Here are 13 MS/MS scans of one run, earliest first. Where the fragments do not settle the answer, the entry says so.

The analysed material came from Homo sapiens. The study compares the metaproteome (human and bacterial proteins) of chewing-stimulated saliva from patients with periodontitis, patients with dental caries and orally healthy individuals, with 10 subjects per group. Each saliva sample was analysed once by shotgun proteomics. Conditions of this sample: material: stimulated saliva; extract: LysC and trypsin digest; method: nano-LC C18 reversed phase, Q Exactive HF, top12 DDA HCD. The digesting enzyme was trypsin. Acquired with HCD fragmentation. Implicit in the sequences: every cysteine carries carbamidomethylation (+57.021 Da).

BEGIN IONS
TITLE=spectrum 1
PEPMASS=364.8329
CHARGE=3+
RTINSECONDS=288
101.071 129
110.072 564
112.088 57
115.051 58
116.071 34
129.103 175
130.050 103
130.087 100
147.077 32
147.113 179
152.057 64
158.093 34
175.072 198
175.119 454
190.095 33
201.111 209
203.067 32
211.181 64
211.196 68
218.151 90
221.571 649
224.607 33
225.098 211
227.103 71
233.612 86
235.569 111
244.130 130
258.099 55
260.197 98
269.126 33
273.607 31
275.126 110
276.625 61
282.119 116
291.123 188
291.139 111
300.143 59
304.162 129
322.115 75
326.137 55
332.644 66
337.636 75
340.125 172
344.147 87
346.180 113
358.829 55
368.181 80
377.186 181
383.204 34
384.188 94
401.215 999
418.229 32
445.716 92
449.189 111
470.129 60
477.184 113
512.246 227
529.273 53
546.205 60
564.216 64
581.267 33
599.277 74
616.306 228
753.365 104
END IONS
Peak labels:
175.119,y1
304.162,y2
401.215,y3
201.111,y3²⁺
529.273,y4
616.306,y5
753.365,y6
377.186,y6²⁺
445.716,y7²⁺
203.067,b2
340.125,b3
477.184,b4
564.216,b5
158.093,y1-NH3
383.204,y3-H2O
384.188,y3-NH3
512.246,y4-NH3
599.277,y5-NH3
300.143,y5-NH3²⁺
368.181,y6-H2O²⁺
322.115,b3-H2O
546.205,b5-H2O
273.607,b5-H2O²⁺
337.636,b6-H2O²⁺
175.072,a2
449.189,a4
358.829,precursor-H2O³⁺
225.098,int SH
227.103,int PE
275.126,int HH
101.071,Q immonium
110.072,H immonium
112.088,R-NH3 immonium
ID: DSHHSQPER
Reliability: high
Theoretical neutral mass: 1091.4744 Da
Mass error: +2.2 ppm
Intensity explained: 62%
Order taken from the database: D1-S2

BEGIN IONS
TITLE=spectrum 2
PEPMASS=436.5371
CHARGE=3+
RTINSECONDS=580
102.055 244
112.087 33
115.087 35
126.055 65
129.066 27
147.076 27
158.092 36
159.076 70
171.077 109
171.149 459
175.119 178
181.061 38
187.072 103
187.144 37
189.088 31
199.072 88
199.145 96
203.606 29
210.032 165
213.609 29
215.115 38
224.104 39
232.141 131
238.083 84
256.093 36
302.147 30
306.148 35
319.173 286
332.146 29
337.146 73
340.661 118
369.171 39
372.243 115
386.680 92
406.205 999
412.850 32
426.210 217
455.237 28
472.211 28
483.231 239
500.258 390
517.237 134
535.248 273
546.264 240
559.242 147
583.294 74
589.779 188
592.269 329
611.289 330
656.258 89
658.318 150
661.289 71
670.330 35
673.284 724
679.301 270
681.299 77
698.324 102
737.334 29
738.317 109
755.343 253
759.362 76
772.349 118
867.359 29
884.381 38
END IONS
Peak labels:
175.119,y1
232.141,y2
319.173,y3
406.205,y4
203.606,y4²⁺
535.248,y5
592.269,y6
679.301,y7
546.264,y11²⁺
589.779,y12²⁺
158.092,y1-NH3
215.115,y2-NH3
302.147,y3-NH3
517.237,y5-H2O
661.289,y7-H2O
199.072,b2-H2O
426.210,b4-H2O
213.609,b4-H2O²⁺
483.231,b5-H2O
611.289,b6-H2O
306.148,b6-H2O²⁺
698.324,b7-H2O
755.343,b8-H2O
884.381,b9-H2O
102.055,a1
189.088,a2
159.076,int SA
187.072,int GE
112.087,R-NH3 immonium
ID: ESARGQSGESSGR
Reliability: high
Theoretical neutral mass: 1306.5862 Da
Mass error: +2.5 ppm
Intensity explained: 57%
Order taken from the database: A3-Q6
Likely co-fragmented peptide: VVNSCHR (2+), giving b2 199.145, y3 472.211, y4 559.242, y5 673.284, y6 772.349

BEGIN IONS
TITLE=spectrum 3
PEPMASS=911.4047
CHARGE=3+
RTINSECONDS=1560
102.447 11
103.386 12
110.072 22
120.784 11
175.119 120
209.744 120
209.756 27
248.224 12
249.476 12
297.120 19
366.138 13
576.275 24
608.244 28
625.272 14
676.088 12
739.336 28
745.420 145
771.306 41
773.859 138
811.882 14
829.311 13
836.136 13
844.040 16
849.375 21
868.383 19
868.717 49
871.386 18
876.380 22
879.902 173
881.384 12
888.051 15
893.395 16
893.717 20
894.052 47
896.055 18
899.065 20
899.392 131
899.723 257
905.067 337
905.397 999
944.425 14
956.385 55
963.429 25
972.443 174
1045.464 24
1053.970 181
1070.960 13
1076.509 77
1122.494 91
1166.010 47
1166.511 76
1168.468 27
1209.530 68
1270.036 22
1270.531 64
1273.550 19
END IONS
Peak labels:
175.119,y1
576.275,y5
739.336,y6
876.380,y7
963.429,y8
773.859,y13²⁺
879.902,y15²⁺
972.443,y17²⁺
1053.970,y18²⁺
1122.494,y19²⁺
1166.010,y20²⁺
1209.530,y21²⁺
1273.550,y22²⁺
849.375,y22³⁺
868.383,y23³⁺
625.272,b6
871.386,y15-NH3²⁺
1045.464,y18-NH3²⁺
297.120,b3-NH3
608.244,b6-NH3
771.306,b7-NH3
956.385,b9-NH3
1168.468,b11-NH3
1270.036,b23-H2O²⁺
1270.531,b23-NH3²⁺
905.067,precursor-H2O³⁺
905.397,precursor-NH3³⁺
110.072,H immonium
868.717,y23³⁺ 13C
1166.511,y20²⁺ 13C
ID: QGQSSHYGQPDRQGQNSHYGQTDR as its M+1 isotope
Reliability: fairly high
Theoretical neutral mass: 2730.1879 Da
Intensity explained: 73%
Order taken from the database: G8-Q9, P10-D11, R12-N16, G20-D23

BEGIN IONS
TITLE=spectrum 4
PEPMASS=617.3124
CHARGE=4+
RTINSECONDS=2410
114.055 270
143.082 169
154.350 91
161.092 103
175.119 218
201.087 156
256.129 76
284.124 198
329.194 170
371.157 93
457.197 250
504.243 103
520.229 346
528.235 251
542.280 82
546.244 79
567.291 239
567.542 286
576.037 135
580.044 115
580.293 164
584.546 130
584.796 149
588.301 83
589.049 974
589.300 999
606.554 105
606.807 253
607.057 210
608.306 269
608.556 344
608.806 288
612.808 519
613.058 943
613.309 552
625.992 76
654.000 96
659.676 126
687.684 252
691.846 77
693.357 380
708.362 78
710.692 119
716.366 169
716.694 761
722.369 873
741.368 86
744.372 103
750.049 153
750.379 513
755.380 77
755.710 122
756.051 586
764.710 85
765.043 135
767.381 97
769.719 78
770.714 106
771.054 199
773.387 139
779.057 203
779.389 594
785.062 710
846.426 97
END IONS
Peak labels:
175.119,y1
691.846,y13²⁺
588.301,y16³⁺
625.992,y17³⁺
659.676,y18³⁺
693.357,y19³⁺
722.369,y20³⁺
756.051,y21³⁺
567.291,y21⁴⁺
785.062,y22³⁺
589.049,y22⁴⁺
114.055,b1
201.087,b2
764.710,b22³⁺
284.124,b3-H2O
371.157,b4-H2O
612.808,precursor-H2O⁴⁺
613.058,precursor-NH3⁴⁺
567.542,y21⁴⁺ 13C
589.300,y22⁴⁺ 13C
613.309,precursor-NH3⁴⁺ 13C
765.043,b22³⁺ 13C
ID: (+42.01)-ASTSTTIRSHSSSRRGFSANSAR
Reliability: fairly high
Theoretical neutral mass: 2465.2120 Da
Mass error: +3.5 ppm
Intensity explained: 52%
Order taken from the database: R8-H10, S11-A22

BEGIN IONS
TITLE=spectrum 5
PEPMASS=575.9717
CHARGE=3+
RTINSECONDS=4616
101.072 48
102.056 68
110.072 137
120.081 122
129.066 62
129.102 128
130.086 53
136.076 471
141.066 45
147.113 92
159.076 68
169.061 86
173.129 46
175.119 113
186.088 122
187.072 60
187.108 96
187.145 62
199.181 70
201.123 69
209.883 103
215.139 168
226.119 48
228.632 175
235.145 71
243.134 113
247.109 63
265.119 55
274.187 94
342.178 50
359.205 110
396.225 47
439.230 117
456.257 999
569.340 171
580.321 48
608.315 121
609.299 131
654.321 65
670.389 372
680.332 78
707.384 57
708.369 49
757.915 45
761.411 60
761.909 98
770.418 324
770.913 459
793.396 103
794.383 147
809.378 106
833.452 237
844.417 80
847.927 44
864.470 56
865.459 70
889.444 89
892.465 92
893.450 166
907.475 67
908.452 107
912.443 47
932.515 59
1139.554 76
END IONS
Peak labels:
175.119,y1
359.205,y3
456.257,y4
228.632,y4²⁺
569.340,y5
670.389,y6
833.452,y7
932.515,y8
770.913,y13²⁺
186.088,b2
794.383,b7
893.450,b8
342.178,y3-NH3
439.230,y4-NH3
761.909,y13-H2O²⁺
169.061,b2-NH3
1139.554,b10-H2O
865.459,a8
187.145,int TL-CO
215.139,int TL
226.119,int QP
247.109,int YT-H2O
265.119,int YT
609.299,int PREPQ(+0.98)
708.369,int PREPQ(+0.98)V
101.072,Q immonium
102.056,E immonium
136.076,Y immonium
ID: GQPREPQ(+0.98)VYTLPPSR
Reliability: fairly high
Lower-ranked matches: GQ(+0.98)PREPQVYTLPPSR [very low]
The peaks do not settle the modification site.
Theoretical neutral mass: 1724.8846 Da
Mass error: +5.0 ppm
Intensity explained: 61%
Order taken from the database: G1-Q2, P3-Q7, P13-S14

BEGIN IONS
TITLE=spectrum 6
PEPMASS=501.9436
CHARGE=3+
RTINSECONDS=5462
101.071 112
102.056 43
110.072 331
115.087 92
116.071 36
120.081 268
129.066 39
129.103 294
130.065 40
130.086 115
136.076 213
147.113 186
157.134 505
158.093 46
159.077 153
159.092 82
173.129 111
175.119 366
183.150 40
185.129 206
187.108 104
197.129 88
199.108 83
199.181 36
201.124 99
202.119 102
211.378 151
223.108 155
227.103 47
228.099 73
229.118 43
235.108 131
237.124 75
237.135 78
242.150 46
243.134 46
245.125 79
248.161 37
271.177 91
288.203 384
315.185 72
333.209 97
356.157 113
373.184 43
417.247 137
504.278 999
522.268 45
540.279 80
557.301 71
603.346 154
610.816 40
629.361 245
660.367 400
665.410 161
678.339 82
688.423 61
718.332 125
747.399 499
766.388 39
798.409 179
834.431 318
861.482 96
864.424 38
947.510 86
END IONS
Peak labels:
175.119,y1
288.203,y2
417.247,y3
504.278,y4
603.346,y5
660.367,y6
747.399,y7
834.431,y8
947.510,y9
185.129,b2
557.301,b5
158.093,y1-NH3
271.177,y2-NH3
540.279,b5-NH3
157.134,a2
173.129,int LS-CO
187.108,int VS
201.124,int LS
243.134,int Q(+0.98)L
373.184,int SRQ(+0.98)
102.056,E immonium
ID: ALSRQ(+0.98)LSSGVSEIR
Reliability: fairly high
Theoretical neutral mass: 1502.8053 Da
Mass error: +2.5 ppm
Intensity explained: 51%
Order taken from the database: A1-L2, S3-Q5

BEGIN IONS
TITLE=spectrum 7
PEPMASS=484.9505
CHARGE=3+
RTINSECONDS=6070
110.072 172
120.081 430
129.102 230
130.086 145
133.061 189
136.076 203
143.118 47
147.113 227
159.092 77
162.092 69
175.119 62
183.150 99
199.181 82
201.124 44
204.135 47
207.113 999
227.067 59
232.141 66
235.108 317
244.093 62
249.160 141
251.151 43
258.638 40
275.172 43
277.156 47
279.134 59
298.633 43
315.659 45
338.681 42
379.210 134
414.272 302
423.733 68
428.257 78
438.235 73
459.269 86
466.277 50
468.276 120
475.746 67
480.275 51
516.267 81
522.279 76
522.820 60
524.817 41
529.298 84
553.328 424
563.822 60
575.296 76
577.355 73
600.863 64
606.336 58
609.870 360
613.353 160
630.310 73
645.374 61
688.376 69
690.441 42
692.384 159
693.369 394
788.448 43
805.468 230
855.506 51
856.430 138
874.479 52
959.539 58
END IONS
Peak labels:
147.113,y1
414.272,y4
529.298,y5
468.276,y8²⁺
524.817,y9²⁺
553.328,y10²⁺
609.870,y11²⁺
235.108,b2
129.102,y1-H2O
130.086,y1-NH3
207.113,a2
251.151,int IH
522.279,int HRLN(+0.98)
110.072,H immonium
120.081,F immonium
ID: SFLGIHRLN(+0.98)GPLK
Reliability: high
Theoretical neutral mass: 1451.8249 Da
Mass error: +3.3 ppm
Intensity explained: 49%
Order taken from the database: S1-F2, H6-L8, G10-L12

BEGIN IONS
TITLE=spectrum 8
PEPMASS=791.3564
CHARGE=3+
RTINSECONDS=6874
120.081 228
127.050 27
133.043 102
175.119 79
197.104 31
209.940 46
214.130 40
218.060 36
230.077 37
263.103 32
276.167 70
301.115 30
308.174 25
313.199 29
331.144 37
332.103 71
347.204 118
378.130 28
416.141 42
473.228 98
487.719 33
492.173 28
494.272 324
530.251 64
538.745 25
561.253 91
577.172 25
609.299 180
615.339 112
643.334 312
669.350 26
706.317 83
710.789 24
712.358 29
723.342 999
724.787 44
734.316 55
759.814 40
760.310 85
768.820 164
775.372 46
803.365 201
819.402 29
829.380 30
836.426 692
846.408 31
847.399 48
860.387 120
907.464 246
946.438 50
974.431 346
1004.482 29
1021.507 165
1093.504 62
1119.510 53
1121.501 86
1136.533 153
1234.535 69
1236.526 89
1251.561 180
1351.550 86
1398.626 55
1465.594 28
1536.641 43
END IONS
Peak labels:
175.119,y1
276.167,y2
347.204,y3
494.272,y4
609.299,y5
723.342,y6
836.426,y7
907.464,y8
1021.507,y9
1136.533,y10
1251.561,y11
1398.626,y12
214.130,b2
313.199,b3
473.228,b4
530.251,b5
643.334,b6
803.365,b7
860.387,b8
974.431,b9
487.719,b9²⁺
1121.501,b10
561.253,b10²⁺
1236.526,b11
1351.550,b12
1465.594,b13
1536.641,b14
768.820,b14²⁺
706.317,y6-NH3
819.402,y7-NH3
1004.482,y9-NH3
1119.510,y10-NH3
1234.535,y11-NH3
197.104,b2-NH3
724.787,b13-NH3²⁺
759.814,b14-H2O²⁺
760.310,b14-NH3²⁺
615.339,a6
775.372,a7
946.438,a9
1093.504,a10
218.060,int CG
230.077,int DN
263.103,int FD
301.115,int DNA
331.144,int CGL
332.103,int CGN
378.130,int FDD
416.141,int DDNA
492.173,int NFDD
120.081,F immonium
133.043,C(cam) immonium
ID: GRVCGLCGNFDDNAINDFATR
Reliability: high
Theoretical neutral mass: 2371.0434 Da
Mass error: +1.7 ppm
Intensity explained: 94%
Order taken from the database: G1-R2

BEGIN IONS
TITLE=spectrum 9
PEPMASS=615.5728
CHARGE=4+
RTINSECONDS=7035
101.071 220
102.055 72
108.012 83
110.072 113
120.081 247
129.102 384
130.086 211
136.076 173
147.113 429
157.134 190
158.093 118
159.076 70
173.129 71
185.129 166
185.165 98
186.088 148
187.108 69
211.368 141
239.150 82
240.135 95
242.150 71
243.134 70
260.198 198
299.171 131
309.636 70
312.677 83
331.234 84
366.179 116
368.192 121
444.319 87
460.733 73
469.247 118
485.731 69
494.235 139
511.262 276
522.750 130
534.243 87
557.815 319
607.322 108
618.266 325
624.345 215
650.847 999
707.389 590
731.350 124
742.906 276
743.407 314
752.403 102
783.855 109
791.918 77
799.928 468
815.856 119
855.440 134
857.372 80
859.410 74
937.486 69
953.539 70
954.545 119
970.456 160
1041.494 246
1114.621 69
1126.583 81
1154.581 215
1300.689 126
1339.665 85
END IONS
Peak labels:
147.113,y1
260.198,y2
331.234,y3
444.319,y4
1114.621,y10
557.815,y10²⁺
1300.689,y12
650.847,y12²⁺
707.389,y13²⁺
742.906,y14²⁺
299.171,b2
129.102,y1-H2O
130.086,y1-NH3
101.071,Q immonium
102.055,E immonium
743.407,y14²⁺ 13C
ID: (+42.01)-KQCSSLQTAIADAEQRGELALK
Reliability: medium
Lower-ranked matches: K(+42.01)QCSSLQTAIADAEQRGELALK [very low]
The peaks do not settle the modification site.

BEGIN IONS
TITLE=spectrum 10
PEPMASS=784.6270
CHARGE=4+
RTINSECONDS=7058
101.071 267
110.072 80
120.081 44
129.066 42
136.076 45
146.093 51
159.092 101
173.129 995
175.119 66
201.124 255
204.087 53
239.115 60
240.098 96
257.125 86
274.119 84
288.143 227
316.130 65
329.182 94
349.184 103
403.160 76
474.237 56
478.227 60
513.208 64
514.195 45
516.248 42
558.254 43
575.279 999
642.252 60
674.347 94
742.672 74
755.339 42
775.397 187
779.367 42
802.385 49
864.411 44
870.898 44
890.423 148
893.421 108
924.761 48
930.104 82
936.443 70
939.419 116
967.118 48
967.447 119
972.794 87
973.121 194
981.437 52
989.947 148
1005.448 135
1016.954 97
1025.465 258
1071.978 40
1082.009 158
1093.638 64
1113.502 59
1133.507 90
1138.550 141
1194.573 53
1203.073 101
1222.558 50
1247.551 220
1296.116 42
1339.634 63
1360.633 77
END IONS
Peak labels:
175.119,y1
349.184,y3
478.227,y4
575.279,y5
288.143,y5²⁺
674.347,y6
775.397,y7
890.423,y8
1005.448,y9
1133.507,y10
1247.551,y11
1360.633,y12
870.898,y15²⁺
939.419,y16²⁺
989.947,y17²⁺
1025.465,y18²⁺
1082.009,y19²⁺
1138.550,y20²⁺
1203.073,y21²⁺
802.385,y21³⁺
1296.116,y22²⁺
864.411,y22³⁺
1339.634,y23²⁺
893.421,y23³⁺
201.124,b2
329.182,b3
558.254,y5-NH3
981.437,y17-NH3²⁺
1016.954,y18-NH3²⁺
1222.558,b21-NH3²⁺
173.129,a2
239.115,int TH
257.125,int QQ
274.119,int SW
316.130,int WE
403.160,int SWE
516.248,int SWEL
101.071,Q immonium
110.072,H immonium
159.092,W immonium
ID: SLQQSWELLATHENHLNQDDTVPESSR as its M+1 isotope
Reliability: fairly high
Theoretical neutral mass: 3133.4701 Da
Intensity explained: 79%
Order taken from the database: S1-L2, E13-H15

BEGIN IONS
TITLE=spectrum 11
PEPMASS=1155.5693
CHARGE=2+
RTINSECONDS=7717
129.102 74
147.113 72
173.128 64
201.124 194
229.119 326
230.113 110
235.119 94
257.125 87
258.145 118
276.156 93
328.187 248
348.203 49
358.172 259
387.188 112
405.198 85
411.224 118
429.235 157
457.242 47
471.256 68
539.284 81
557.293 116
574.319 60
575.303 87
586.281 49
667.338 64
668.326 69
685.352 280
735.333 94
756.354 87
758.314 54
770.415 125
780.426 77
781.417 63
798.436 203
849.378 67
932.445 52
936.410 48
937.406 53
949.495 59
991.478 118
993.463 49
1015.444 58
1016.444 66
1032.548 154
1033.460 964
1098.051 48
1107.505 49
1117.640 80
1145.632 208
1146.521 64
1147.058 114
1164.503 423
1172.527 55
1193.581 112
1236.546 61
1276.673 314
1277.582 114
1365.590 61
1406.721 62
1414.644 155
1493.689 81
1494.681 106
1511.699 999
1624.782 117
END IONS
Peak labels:
147.113,y1
276.156,y2
405.198,y3
575.303,y5
735.333,y6
849.378,y7
936.410,y8
1033.460,y9
1164.503,y10
1277.582,y11
1414.644,y12
1511.699,y13
756.354,y13²⁺
1624.782,y14
991.478,y17²⁺
229.119,b2
328.187,b3
429.235,b4
557.293,b5
685.352,b6
798.436,b7
1032.548,b9
1145.632,b10
1276.673,b11
129.102,y1-H2O
258.145,y2-H2O
387.188,y3-H2O
1015.444,y9-H2O
1016.444,y9-NH3
1493.689,y13-H2O
1494.681,y13-NH3
932.445,y16-NH3²⁺
411.224,b4-H2O
539.284,b5-H2O
667.338,b6-H2O
668.326,b6-NH3
780.426,b7-H2O
781.417,b7-NH3
201.124,a2
1117.640,a10
230.113,int TQ
235.119,int PH
257.125,int QQ
348.203,int LPH
358.172,int TQQ
457.242,int VTQQ
471.256,int TQQL
937.406,y8 13C
ID: DLVTQQLPHLMPSNCGLEEK as its M+1 isotope
Reliability: fairly high
Theoretical neutral mass: 2308.1192 Da
Intensity explained: 88%
Order taken from the database: D1-L2, G16-L17

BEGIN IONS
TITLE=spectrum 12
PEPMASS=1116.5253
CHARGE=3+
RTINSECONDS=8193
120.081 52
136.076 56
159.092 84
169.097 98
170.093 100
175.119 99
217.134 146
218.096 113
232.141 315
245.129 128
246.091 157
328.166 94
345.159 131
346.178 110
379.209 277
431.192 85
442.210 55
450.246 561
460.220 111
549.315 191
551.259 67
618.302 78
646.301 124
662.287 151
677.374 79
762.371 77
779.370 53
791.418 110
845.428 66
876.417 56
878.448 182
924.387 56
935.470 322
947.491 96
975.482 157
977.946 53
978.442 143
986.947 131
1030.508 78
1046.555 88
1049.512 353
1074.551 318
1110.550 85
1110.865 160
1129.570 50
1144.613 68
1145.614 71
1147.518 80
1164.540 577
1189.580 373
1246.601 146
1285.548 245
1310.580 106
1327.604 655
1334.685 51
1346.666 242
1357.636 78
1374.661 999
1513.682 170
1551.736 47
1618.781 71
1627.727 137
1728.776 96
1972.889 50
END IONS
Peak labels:
175.119,y1
232.141,y2
379.209,y3
450.246,y4
549.315,y5
677.374,y6
791.418,y7
878.448,y8
935.470,y9
1049.512,y10
1164.540,y11
1327.604,y12
1513.682,y13
1627.727,y14
1728.776,y15
1972.889,y17
986.947,y17²⁺
246.091,b2
345.159,b3
762.371,b6
876.417,b7
975.482,b8
1074.551,b9
1189.580,b10
1246.601,b11
1374.661,b12
1618.781,b14
1147.518,y11-NH3
1310.580,y12-NH3
977.946,y17-H2O²⁺
978.442,y17-NH3²⁺
1357.636,b12-NH3
218.096,a2
947.491,a8
1046.555,a9
1346.666,a12
217.134,int PF-CO
245.129,int PF
328.166,int PFT-H2O
346.178,int PFT
460.220,int PFTN
646.301,int PFTNW
120.081,F immonium
136.076,Y immonium
159.092,W immonium
ID: NMVNFRNVVDGQPFTNWYDNGSNQVAFGR as its M+1 isotope
Reliability: fairly high
Theoretical neutral mass: 3345.5374 Da
Intensity explained: 84%
Order taken from the database: N1-M2, N4-R6, P13-F14

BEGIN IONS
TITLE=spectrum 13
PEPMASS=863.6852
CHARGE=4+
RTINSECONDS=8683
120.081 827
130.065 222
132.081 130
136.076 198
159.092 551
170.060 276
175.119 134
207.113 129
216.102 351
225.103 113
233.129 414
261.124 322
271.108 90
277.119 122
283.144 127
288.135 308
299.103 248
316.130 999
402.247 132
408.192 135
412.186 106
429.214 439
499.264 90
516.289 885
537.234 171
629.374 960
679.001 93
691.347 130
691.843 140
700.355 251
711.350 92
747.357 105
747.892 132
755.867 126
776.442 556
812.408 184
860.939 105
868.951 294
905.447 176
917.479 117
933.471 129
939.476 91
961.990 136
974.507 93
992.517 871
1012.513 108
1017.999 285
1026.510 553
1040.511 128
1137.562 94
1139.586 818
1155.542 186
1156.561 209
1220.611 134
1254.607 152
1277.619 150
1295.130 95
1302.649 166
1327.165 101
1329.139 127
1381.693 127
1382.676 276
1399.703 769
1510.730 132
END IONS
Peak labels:
175.119,y1
402.247,y3
516.289,y4
629.374,y5
776.442,y6
992.517,y8
1139.586,y9
1302.649,y10
1399.703,y11
700.355,y11²⁺
1277.619,y21²⁺
1327.165,y22²⁺
316.130,b2
429.214,b3
1012.513,b8
905.447,b15²⁺
961.990,b16²⁺
1026.510,b17²⁺
1156.561,b19²⁺
499.264,y4-NH3
974.507,y8-H2O
1381.693,y11-H2O
1382.676,y11-NH3
691.347,y11-H2O²⁺
691.843,y11-NH3²⁺
1510.730,y12-H2O
755.867,y12-H2O²⁺
812.408,y13-H2O²⁺
1017.999,b17-NH3²⁺
1329.139,b22-H2O²⁺
288.135,a2
233.129,int PY-CO
261.124,int PY
277.119,int FE
408.192,int PYF
537.234,int EPYF
120.081,F immonium
136.076,Y immonium
159.092,W immonium
ID: WELLQQVDTSTRTHNLEPYFESFINNLR as its M+1 isotope
Reliability: fairly high
Theoretical neutral mass: 3449.7004 Da
Intensity explained: 78%
Order taken from the database: W1-E2, L4-Q6, T9-N15, E21-S22, N26-L27